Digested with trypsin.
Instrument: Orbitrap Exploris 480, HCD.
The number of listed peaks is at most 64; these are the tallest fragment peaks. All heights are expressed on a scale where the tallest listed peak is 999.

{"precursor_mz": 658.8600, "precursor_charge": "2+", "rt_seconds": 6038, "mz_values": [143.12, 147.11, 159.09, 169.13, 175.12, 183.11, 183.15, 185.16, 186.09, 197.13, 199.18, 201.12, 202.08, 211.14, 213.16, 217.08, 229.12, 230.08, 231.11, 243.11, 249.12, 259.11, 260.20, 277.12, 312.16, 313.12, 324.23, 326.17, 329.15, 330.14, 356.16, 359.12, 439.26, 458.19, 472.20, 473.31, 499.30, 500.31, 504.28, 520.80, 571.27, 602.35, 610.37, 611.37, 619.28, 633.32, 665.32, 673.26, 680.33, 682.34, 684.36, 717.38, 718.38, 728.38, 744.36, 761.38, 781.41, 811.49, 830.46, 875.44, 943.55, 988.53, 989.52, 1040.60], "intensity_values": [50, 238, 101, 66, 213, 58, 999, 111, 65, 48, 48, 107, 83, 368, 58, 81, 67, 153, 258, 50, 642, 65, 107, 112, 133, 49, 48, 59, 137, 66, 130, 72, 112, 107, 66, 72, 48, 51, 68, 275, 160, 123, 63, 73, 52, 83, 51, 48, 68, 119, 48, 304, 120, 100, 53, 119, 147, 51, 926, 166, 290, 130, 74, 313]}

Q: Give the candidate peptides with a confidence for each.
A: EFPILDENVIK
Estimated confidence: confident

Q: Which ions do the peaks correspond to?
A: y1 at 147.11, y2 at 260.20, y4 at 473.31, y5 at 602.35, y6 at 717.38, y7 at 830.46, y8 at 943.55, y9 at 1040.60, y9^2+ at 520.80, b2 at 277.12, b2-H2O at 259.11, b3-H2O at 356.16, a2 at 249.12, internal PIL at 324.23, internal DEN at 359.12, internal PILD at 439.26, internal DENV at 458.19, internal PILDEN at 682.34

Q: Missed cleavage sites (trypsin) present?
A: The peptide contains none.

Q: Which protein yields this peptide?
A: Lipase (A0A8R2R965), residues 55 to 65.